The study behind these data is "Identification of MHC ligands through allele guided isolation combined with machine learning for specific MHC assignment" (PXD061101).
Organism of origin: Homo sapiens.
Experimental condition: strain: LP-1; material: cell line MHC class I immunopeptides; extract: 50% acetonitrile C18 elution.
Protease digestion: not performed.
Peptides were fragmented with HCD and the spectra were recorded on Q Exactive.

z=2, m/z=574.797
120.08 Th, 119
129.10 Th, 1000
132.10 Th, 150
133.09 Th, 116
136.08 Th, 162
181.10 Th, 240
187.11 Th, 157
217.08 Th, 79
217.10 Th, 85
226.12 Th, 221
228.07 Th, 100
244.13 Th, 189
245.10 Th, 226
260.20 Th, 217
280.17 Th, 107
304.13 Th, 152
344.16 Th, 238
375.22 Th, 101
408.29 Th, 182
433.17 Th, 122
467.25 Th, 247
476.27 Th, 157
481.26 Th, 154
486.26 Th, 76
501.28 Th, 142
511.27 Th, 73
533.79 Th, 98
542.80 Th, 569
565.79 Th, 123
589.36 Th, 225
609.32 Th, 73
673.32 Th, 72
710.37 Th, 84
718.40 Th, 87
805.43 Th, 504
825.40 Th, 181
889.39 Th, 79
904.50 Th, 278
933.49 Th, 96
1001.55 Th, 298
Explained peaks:
132.10: y1
260.20: y2
375.22: y3
476.27: y4
589.36: y5
718.40: y6
805.43: y7
904.50: y8
1001.55: y9
501.28: y9²⁺
245.10: b2
344.16: b3
673.32: b6
889.39: b8
181.10: b2-CH4SO
280.17: b3-CH4SO
609.32: b6-CH4SO
710.37: b7-CH4SO
825.40: b8-CH4SO
217.10: a2
542.80: p-CH4SO²⁺
565.79: p-H2O²⁺
Possible sequences:
  M(+15.99)PVSELTDKL, 0.99
Mods: oxidation on M1
Intensity explained: 56%
Organism: Homo sapiens
Order not shown by the fragments: none